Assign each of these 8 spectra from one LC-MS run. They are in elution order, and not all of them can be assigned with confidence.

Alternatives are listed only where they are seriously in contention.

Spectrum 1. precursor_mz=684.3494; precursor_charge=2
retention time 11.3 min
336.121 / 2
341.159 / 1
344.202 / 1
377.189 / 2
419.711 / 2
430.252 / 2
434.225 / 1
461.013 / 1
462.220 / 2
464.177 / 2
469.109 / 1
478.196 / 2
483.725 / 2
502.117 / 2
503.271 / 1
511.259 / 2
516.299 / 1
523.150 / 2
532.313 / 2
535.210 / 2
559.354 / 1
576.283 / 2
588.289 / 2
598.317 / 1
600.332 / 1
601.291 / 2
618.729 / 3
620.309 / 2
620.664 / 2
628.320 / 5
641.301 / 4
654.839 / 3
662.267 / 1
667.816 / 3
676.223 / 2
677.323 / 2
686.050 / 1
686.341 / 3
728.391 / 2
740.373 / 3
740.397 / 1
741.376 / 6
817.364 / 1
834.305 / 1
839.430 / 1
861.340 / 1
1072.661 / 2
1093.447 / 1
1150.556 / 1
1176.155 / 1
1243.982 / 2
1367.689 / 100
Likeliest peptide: GSGRPADVPPSEAK (90%)
Fragment matches: 434.225 = y4, 641.301 = b7, 740.373 = b8, 511.259 = b11++, 1150.556 = b12, 341.159 = b4-NH3, 1367.689 = p

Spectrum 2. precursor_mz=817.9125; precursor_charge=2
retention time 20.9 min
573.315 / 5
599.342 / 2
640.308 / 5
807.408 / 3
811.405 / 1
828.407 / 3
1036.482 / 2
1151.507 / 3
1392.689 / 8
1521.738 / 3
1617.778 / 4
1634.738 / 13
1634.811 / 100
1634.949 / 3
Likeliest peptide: LEIKDNDAYGNVQR (99%)
Fragment matches: 573.315 = y5, 807.408 = y7, 1036.482 = y9, 1151.507 = y10, 640.308 = y11++, 1392.689 = y12, 1521.738 = y13, 599.342 = b5, 828.407 = b7, 1634.811 = p

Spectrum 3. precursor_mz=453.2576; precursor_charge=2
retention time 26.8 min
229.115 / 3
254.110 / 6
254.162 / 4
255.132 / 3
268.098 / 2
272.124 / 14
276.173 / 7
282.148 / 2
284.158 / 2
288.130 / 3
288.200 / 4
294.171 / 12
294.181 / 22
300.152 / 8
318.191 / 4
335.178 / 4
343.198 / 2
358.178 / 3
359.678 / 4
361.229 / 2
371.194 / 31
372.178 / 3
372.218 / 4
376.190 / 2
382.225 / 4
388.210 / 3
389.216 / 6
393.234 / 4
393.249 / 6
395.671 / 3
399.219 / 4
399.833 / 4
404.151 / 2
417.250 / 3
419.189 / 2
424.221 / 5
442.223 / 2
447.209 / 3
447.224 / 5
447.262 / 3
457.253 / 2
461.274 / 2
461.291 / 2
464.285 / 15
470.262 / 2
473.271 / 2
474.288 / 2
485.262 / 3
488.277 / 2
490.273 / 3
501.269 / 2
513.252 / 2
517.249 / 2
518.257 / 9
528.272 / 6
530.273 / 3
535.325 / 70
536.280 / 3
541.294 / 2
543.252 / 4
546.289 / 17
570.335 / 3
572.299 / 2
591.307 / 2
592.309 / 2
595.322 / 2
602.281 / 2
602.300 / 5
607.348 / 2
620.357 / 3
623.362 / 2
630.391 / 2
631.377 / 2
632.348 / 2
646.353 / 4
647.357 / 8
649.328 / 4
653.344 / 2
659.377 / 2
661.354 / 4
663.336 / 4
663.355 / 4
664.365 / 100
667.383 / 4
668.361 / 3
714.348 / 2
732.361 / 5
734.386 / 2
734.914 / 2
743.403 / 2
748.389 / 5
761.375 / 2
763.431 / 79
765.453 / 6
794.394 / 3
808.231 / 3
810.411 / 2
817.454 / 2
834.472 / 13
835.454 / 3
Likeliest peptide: AAVEAAVFK (99%)
Fragment matches: 294.181 = y2, 393.249 = y3, 464.285 = y4, 535.325 = y5, 664.365 = y6, 763.431 = y7, 382.225 = y7++, 834.472 = y8, 371.194 = b4, 442.223 = b5, 276.173 = y2-H2O, 447.262 = y4-NH3, 646.353 = y6-H2O, 817.454 = y8-NH3, 424.221 = b5-H2O, 343.198 = a4, 272.124 = EAA internal, 300.152 = AVE internal, 389.216 = AAVF internal

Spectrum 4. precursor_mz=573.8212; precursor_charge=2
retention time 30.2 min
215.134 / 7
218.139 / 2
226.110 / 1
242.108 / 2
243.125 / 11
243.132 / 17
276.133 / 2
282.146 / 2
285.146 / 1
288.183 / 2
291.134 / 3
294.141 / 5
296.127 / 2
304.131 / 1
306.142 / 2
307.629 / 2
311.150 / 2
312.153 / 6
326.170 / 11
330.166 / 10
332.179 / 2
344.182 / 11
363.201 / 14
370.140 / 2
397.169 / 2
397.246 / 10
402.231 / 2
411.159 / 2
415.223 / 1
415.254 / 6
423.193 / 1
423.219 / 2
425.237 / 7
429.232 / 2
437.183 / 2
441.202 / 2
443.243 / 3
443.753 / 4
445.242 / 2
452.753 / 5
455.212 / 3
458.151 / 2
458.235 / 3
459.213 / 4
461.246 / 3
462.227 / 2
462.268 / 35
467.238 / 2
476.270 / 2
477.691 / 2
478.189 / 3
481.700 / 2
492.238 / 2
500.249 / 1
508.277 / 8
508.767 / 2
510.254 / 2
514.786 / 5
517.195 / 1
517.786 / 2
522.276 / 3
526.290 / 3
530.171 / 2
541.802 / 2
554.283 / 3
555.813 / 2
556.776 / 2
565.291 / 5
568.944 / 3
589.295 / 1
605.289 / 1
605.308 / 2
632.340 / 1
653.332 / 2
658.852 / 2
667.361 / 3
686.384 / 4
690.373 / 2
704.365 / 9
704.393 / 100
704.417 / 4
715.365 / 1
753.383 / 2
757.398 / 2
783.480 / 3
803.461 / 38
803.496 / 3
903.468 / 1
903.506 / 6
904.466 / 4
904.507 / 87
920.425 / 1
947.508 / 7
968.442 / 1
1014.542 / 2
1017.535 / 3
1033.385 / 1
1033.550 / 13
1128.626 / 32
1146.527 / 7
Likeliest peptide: LETVEIVTSR (99%)
Fragment matches: 363.201 = y3, 462.268 = y4, 288.183 = y5++, 704.393 = y6, 803.461 = y7, 402.231 = y7++, 904.507 = y8, 452.753 = y8++, 1033.550 = y9, 243.132 = b2, 344.182 = b3, 443.243 = b4, 445.242 = y4-NH3, 686.384 = y6-H2O, 443.753 = y8-H2O++, 508.277 = y9-H2O++, 508.767 = y9-NH3++, 326.170 = b3-H2O, 425.237 = b4-H2O, 554.283 = b5-H2O, 667.361 = b6-H2O, 415.254 = a4, 312.153 = ETV-H2O internal, 330.166 = ETV internal

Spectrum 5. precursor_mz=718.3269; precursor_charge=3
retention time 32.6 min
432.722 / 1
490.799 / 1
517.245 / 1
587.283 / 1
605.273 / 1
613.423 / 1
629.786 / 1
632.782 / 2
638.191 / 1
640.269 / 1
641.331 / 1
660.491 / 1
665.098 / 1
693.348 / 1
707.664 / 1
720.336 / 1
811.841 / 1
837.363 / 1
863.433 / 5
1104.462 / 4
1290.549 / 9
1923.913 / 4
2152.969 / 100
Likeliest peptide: GGDIHSEAEHAWPESFVER (60%); alternatively another sequence or form (40%)
Fragment matches: 863.433 = y7, 1923.913 = y16, 1104.462 = b11, 1290.549 = b12, 720.336 = y12-H2O++, 2152.969 = p

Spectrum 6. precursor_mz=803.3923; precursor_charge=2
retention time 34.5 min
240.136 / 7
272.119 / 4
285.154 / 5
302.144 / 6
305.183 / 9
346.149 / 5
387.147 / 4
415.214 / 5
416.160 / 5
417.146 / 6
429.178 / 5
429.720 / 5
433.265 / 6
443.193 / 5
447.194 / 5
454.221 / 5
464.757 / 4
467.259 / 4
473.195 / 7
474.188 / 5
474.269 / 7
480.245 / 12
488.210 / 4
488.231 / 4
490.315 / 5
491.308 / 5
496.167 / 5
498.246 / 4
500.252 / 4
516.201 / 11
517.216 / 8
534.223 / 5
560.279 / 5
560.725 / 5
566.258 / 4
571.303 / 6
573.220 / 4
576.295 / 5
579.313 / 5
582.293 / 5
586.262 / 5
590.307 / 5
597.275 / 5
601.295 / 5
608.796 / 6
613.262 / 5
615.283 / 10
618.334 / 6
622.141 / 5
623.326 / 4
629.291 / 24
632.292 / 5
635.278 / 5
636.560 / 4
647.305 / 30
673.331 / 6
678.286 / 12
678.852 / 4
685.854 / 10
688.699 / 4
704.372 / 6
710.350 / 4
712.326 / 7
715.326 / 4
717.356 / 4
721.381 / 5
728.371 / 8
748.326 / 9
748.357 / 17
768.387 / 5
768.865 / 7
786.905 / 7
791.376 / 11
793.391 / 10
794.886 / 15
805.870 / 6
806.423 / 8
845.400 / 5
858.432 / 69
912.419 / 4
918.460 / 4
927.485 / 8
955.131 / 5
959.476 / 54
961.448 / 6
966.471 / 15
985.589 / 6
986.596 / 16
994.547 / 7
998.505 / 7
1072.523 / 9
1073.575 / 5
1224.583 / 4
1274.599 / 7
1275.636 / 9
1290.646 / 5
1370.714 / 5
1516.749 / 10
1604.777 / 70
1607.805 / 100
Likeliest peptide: TMVDSITPATDDALR (99%)
Fragment matches: 474.269 = y4, 858.432 = y8, 429.720 = y8++, 959.476 = y9, 480.245 = y9++, 447.194 = b4, 534.223 = b5, 647.305 = b6, 748.357 = b7, 845.400 = b8, 571.303 = y11-H2O++, 429.178 = b4-H2O, 629.291 = b6-H2O, 794.886 = p-NH3++

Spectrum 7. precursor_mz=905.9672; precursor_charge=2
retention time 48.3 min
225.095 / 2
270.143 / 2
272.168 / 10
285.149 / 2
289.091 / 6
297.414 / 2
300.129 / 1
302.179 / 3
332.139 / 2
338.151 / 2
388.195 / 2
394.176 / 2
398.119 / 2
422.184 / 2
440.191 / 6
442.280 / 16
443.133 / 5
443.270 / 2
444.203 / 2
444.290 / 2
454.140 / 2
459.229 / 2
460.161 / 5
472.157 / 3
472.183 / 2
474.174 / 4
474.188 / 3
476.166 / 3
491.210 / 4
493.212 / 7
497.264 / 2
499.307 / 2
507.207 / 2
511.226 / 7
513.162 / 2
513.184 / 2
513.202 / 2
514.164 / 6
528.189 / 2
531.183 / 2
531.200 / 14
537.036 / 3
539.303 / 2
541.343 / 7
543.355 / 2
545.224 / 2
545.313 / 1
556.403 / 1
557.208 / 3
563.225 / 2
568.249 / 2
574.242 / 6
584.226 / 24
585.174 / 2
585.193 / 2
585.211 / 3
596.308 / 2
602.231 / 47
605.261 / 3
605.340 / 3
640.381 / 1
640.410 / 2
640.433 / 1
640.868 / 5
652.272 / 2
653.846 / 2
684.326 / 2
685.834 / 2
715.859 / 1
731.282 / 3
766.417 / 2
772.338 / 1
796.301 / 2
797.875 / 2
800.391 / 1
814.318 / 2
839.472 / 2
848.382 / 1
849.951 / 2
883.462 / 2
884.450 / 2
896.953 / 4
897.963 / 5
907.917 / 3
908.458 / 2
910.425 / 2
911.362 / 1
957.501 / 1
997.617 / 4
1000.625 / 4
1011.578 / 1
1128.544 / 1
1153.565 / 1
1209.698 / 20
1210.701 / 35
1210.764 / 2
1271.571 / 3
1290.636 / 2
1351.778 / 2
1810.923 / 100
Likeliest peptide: GGQGC(+57.02)AAPDPIFVVGLPR (99%)
Fragment matches: 272.168 = y2, 442.280 = y4, 541.343 = y5, 640.410 = y6, 997.617 = y9, 499.307 = y9++, 1209.698 = y11, 640.868 = y12++, 1351.778 = y13, 300.129 = b4, 460.161 = b5, 531.200 = b6, 602.231 = b7, 814.318 = b9, 911.362 = b10, 225.095 = b3-H2O, 443.133 = b5-NH3, 513.184 = b6-H2O, 514.164 = b6-NH3, 584.226 = b7-H2O, 585.211 = b7-NH3, 796.301 = b9-H2O, 574.242 = a7, 896.953 = p-H2O++, 1810.923 = p

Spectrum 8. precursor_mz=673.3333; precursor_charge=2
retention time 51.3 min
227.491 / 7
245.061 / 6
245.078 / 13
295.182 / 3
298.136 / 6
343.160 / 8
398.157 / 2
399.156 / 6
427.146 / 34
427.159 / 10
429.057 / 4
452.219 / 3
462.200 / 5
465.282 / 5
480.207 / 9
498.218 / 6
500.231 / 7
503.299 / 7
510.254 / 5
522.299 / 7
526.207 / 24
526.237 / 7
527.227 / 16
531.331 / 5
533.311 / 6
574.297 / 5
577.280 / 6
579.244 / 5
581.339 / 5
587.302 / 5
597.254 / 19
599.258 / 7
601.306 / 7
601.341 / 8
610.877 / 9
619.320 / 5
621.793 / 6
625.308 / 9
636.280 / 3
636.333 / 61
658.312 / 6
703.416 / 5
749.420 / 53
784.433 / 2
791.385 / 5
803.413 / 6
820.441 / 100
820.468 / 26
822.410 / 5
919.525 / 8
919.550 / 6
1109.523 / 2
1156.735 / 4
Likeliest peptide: (-17.03)-QADEVAINDLFK (90%)
Fragment matches: 522.299 = y4, 636.333 = y5, 749.420 = y6, 820.468 = y7, 919.525 = y8, 427.146 = b4, 526.207 = b5, 597.254 = b6, 619.320 = y5-NH3, 579.244 = b6-H2O, 498.218 = a5, 245.078 = DE internal, 343.160 = IND internal

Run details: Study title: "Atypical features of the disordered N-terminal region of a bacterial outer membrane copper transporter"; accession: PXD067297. This sample is of Caulobacter vibrioides NA1000 origin. The sample: strain: NA1000; medium: PYE. Proteins were proteolysed with trypsin. Run on timsTOF Pro.